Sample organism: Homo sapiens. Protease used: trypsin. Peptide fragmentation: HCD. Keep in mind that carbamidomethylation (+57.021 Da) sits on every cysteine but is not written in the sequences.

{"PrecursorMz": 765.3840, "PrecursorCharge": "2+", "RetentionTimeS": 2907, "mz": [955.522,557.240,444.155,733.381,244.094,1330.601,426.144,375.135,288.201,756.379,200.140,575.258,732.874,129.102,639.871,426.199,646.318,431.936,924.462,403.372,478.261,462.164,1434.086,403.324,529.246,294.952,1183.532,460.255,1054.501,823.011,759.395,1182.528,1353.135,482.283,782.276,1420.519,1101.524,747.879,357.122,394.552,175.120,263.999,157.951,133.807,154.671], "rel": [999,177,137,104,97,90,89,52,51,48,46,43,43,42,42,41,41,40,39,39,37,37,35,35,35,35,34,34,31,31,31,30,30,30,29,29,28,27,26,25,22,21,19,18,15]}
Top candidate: ENMSIPVIAN(+0.98)GDIR [near certain]
Molecular formula: C64H108N18O23S | From protein: tRNA-dihydrouridine(20a/20b) synthase [NAD(P)+]-like (DUS4L, O95620) | Position in protein: 207-220 | Protein's organism: Homo sapiens | Observed mass: 1528.753 Da | Order taken from the database: E1-N2, P6-V7, A9-N10, G11-D12
Labelled peaks: 175.120 [y1], 244.094 [b2], 288.201 [y2], 357.122 [b3-H2O], 375.135 [b3], 444.155 [b4-H2O], 460.255 [y4], 462.164 [b4], 478.261 [y9++], 557.240 [b5-H2O], 575.258 [b5], 646.318 [y6], 756.379 [precursor-H2O++], 759.395 [y7], 955.522 [y9]